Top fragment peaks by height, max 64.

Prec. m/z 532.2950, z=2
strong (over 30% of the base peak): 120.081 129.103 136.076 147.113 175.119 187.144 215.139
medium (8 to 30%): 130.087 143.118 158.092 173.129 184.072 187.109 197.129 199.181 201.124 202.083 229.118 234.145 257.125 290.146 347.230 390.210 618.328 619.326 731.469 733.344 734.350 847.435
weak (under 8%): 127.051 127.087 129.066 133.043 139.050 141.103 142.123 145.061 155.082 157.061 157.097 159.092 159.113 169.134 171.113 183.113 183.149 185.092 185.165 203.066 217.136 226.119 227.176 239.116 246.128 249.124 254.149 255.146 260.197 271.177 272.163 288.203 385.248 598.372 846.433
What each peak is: y1-H2O (129.10); y1 (147.11); y1-NH3 (130.09); y2 (234.15); b3-H2O (184.07); y7 (731.47); b3 (202.08); y3 (347.23); b2-H2O (127.05); b2 (145.06)
Ranking:
  GSGMGTLLISK	80%
  GSGMGTLLLSK	20%
These differ only by I and L, which have the same mass.

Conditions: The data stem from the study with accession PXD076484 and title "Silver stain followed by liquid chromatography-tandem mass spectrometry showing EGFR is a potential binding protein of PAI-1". Sample: Homo sapiens. Sample details: strain: Panc-1; material: pancreatic ductal adenocarcinoma cells; treatment: pull-down with bait Flag-PAI-1; extract: anti-Flag immunoprecipitate. Proteins were digested with trypsin. Instrument: Q Exactive Plus, HCD.